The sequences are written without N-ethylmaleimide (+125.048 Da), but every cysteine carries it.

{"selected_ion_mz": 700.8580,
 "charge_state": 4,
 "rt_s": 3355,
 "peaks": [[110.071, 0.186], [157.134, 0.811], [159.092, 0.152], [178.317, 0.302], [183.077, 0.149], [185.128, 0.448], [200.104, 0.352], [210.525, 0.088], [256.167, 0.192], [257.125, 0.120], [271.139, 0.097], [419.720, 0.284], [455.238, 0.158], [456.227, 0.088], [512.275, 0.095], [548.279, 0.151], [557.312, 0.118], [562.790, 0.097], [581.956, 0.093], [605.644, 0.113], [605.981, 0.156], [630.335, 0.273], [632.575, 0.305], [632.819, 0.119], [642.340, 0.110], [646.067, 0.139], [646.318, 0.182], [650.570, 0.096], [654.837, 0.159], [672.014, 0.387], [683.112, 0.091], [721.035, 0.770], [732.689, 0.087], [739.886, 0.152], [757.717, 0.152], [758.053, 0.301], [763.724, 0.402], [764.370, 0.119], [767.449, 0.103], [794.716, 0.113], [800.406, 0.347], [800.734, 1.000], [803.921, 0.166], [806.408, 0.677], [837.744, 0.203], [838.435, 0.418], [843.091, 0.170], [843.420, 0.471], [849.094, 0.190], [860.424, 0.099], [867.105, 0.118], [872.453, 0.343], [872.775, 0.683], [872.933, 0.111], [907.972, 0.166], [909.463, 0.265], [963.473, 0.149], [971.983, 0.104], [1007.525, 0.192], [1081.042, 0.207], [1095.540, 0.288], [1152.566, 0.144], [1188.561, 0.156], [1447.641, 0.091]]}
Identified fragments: Imm-H 110.07, a2 157.13, Imm-W 159.09, b2 185.13, AQ internal 200.10, b3 256.17, QQ internal 257.13, AQA internal 271.14, y8^2 419.72, y9^2 455.24, b5 512.28, y10^2 548.28, y16^3 581.96, y17^3 605.64, y17^3 M+1 605.98, y6 630.34, y19^3 672.01, y20^3 721.04, y14^2 739.89, y21^3 763.72, y15^2 803.92, y22^3 806.41, y8 838.44, y23^3 849.09, y16^2 872.45, y24^3 872.78, y17^2 907.97, y9 909.46, y18-NH3^2 963.47, y18^2 971.98, y19^2 1007.53, y20^2 1081.04, y10 1095.54
Best candidate: ALAQQQFAQAHQAQALWAHAQAQAGR
Estimated confidence: very high
PTMs: none; Explained intensity: 61%; Bond coverage: 15 of 25; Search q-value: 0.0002; Observed mass: 2799.403 Da; Order not shown by the fragments: A1-L2, A13-L16, H19-A20, Q21-R26

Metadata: Organisms in this study: Yarrowia lipolytica and Rhodotorula toruloides. Sample conditions: strain: IFO0880; material: cells; method: label-free data-dependent acquisition, Orbitrap Fusion Lumos. Digest: trypsin. Spectra were acquired by HCD fragmentation.